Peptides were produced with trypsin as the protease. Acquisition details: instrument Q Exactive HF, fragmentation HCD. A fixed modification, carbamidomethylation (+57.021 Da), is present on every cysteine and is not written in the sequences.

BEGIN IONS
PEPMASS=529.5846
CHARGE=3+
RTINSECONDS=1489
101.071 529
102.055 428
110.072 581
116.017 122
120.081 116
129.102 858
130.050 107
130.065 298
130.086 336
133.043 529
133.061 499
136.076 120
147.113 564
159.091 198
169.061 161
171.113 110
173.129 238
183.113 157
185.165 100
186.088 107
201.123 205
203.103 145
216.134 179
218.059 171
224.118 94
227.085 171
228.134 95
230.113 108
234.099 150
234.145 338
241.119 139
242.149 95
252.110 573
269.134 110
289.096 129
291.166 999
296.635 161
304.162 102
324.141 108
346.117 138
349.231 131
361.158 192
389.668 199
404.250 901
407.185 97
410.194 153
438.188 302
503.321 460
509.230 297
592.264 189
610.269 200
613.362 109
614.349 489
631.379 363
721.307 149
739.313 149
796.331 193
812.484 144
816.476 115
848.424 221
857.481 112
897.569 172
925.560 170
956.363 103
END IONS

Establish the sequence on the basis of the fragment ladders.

Since the precursor at m/z 529.5846 has charge 3+, its neutral mass is 1585.732 Da.

Starting from water plus a proton (19.018), the y series reads from the C-terminus:
y1 147.113: +128.095 = K
y2 234.145: +87.032 = S
y3 291.166: +57.021 = G
y4 404.250: +113.084 = L/I
y5 503.321: +99.071 = V
y6 631.379: +128.058 = Q
y8 848.424: +217.045 = a gap that fits C(+57.02) + G (order open)
From the final y ion to the whole peptide (MH+): 738.32 = a gap, not read here

b-ion series, N-terminus onward, starting at 1.007 (a proton):
b(n) 252.110: +251.103 = a gap that fits H + N (order open)
b(n) 438.188: +186.078 = W
b(n) 509.230: +71.042 = A
b(n) 610.269: +101.039 = T
b(n) 739.313: +129.044 = E
b(n) 796.331: +57.018 = G
b(n) 956.363: +160.032 = C(+57.02)

So far the sequence reads (251.103 Da)WATEGCQVLGSK, with masses in place of the unread parts. Leu and Ile weigh the same, so both are written L.

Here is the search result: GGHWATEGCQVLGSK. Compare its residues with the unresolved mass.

Gap 251.103 -> GGH (251.102)
Total: 1585.731 Da calculated, 1585.732 Da from the precursor.

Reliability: 99%
Labelled peaks: 291.166 is y3; 404.250 is y4; 129.102 is y1-H2O; 110.072 is H immonium; 252.110 is b3; 147.113 is y1; 101.071 is Q immonium; 133.043 is C(cam) immonium; 614.349 is y6-NH3; 503.321 is y5; 102.055 is E immonium; 631.379 is y6; 234.145 is y2; 130.086 is y1-NH3; 438.188 is b4; 509.230 is b5; 848.424 is y8; 610.269 is b6; 389.668 is b8-H2O(2+); 159.091 is W immonium; 796.331 is b8; 361.158 is b7-H2O(2+); 592.264 is b6-H2O; 216.134 is y2-H2O; 218.059 is internal-GC; 296.635 is b6-H2O(2+); 410.194 is a4; 234.099 is b3-H2O; 739.313 is b7; 721.307 is b7-H2O; 346.117 is internal-GCQ; 289.096 is internal-CQ; 171.113 is internal-LG; 613.362 is y6-H2O; 956.363 is b9; 228.134 is internal-QV; 224.118 is a3